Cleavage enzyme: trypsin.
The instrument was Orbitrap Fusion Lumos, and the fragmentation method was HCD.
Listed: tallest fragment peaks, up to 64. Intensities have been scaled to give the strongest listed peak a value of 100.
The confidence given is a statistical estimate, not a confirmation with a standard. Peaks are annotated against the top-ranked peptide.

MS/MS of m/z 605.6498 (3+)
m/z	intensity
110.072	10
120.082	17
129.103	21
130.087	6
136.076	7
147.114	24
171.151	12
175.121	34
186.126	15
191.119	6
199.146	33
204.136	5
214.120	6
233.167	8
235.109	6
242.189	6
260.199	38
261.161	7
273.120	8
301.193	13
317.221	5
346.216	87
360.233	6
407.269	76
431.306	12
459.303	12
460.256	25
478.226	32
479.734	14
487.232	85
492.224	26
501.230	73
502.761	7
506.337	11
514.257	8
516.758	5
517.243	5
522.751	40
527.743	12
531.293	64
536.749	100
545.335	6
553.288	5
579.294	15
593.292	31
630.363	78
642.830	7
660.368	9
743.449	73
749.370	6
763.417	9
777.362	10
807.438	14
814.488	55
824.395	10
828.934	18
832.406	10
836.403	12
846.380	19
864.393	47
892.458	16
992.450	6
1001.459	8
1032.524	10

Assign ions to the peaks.
175.121 [y1] | 460.256 [y4] | 531.293 [y5] | 630.363 [y6] | 743.449 [y7] | 814.488 [y8] | 828.934 [y15^2] | 517.243 [b5] | 777.362 [b7] | 864.393 [b8] | 1001.459 [b9] | 501.230 [b9^2] | 536.749 [b10^2] | 593.292 [b11^2] | 642.830 [b12^2] | 273.120 [y2-NH3] | 846.380 [b8-H2O] | 492.224 [b9-H2O^2] | 527.743 [b10-H2O^2] | 749.370 [a7] | 836.403 [a8] | 110.072 [Imm-H] | 136.076 [Imm-Y]

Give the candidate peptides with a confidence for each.
GTSDRPYSHALVAGIDR
How sure: 99%

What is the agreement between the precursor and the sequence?
Calculation gives m/z 605.6430, hence an error of +11.3 ppm.

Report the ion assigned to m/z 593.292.
For m/z 593.292, the assignment is b11^2: the first 11 residues (GTSDRPYSHAL), charge 2+.